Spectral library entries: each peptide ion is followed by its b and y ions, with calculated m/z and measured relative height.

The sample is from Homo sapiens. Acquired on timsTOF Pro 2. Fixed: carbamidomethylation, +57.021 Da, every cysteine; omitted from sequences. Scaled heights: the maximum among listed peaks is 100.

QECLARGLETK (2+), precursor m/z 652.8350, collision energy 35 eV
248.160	49	y2
377.203	48	y3
418.139	38	b3
531.223	31	b4
547.309	39	y5
703.410	26	y6
758.361	26	b6
774.447	51	y7
887.531	55	y8
928.467	27	b8
1047.562	100	y9
1057.510	77	b9
1158.557	51	b10
1176.604	22	y10

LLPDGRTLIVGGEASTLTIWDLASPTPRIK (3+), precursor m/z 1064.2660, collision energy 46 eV
491.806	68	y9++
496.277	50	b5
642.359	71	y11++
696.896	72	b14++
711.451	57	y6
798.483	87	y7
856.491	85	y15++
869.520	83	y8
979.594	68	b9
982.604	43	y9
1078.662	45	b10
1105.097	87	b21++
1161.639	100	b22++
1283.711	9	y11

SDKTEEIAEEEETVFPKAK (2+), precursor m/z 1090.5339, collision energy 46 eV
443.298	67	y4
561.251	77	b5
803.378	100	b7
1003.458	74	b9
1132.500	77	b10

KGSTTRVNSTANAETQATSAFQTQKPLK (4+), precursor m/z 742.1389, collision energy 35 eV
316.180	55	b6++
357.250	60	y3
466.251	49	b9++
485.345	76	y4
495.293	77	y8++
530.811	56	y9++
574.327	60	y10++
613.403	43	y5
644.834	87	b13++
660.370	67	y12++
709.355	100	b14++
714.451	62	y6
759.879	60	b15++
774.923	43	y14++
823.908	72	b16++
839.444	66	y15++
842.509	58	y7
859.427	44	b17++
874.963	54	y16++
931.984	57	y17++
988.985	34	b20++
989.578	34	y8
1018.026	39	y19++
1032.543	29	b10
1060.615	50	y9
1147.647	28	y10
1217.623	43	b12
1248.695	31	y11
1447.790	7	y13

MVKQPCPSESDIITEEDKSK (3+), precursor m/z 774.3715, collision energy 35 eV
359.211	68	b3
362.240	60	y3
418.703	91	y7++
464.723	41	b8++
475.245	84	y8++
477.267	46	y4
487.270	82	b4
529.244	69	b9++
531.787	92	y9++
572.760	97	b10++
589.301	61	y10++
606.309	78	y5
632.817	58	y11++
686.815	86	b12++
735.352	57	y6
740.854	25	y13++
744.353	49	b6
789.381	55	y14++
793.881	56	b14++
836.400	81	y7
917.922	68	y16++
949.484	100	y8
980.437	66	b17++
981.952	70	y17++
1045.999	70	y18++
1062.568	42	y9
1095.533	44	y19++
1144.513	8	b10
1177.595	71	y10
1259.539	18	b11
1264.627	17	y11
1372.624	28	b12
1485.708	43	b13
1577.754	41	y14

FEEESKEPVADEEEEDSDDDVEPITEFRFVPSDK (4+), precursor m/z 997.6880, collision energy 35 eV
446.225	45	y4
488.717	100	b8++
718.383	43	y12++
782.904	11	y13++
889.368	49	b15++
889.952	33	y15++
1004.979	43	y17++
1047.911	29	b18++
1048.495	52	y18++
1106.008	27	y19++
1162.938	69	b20++
1170.529	51	y20++
1235.051	4	y21++

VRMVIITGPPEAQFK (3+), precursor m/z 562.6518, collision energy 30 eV
360.190	49	y6++
387.217	87	b3
408.716	53	y7++
422.240	51	y3
435.765	57	b8++
484.292	48	b9++
486.286	32	b4
487.751	40	y9++
493.277	34	y4
599.370	68	b5
622.320	50	y5
712.454	34	b6
719.372	100	y6
813.502	30	b7
816.425	23	y7
870.523	57	b8
873.446	36	y8
974.494	53	y9
1087.578	32	y10
1200.662	33	y11

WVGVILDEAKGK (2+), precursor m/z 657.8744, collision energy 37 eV
286.155	15	b2
332.229	14	y3
343.176	17	b3
403.266	18	y4
442.245	29	b4
532.309	19	y5
555.329	37	b5
647.336	28	y6
668.413	17	b6
760.420	22	y7
783.440	4	b7
873.504	41	y8
912.483	7	b8
972.572	10	y9
983.520	8	b9
1029.594	100	y10
1111.615	10	b10
1128.662	13	y11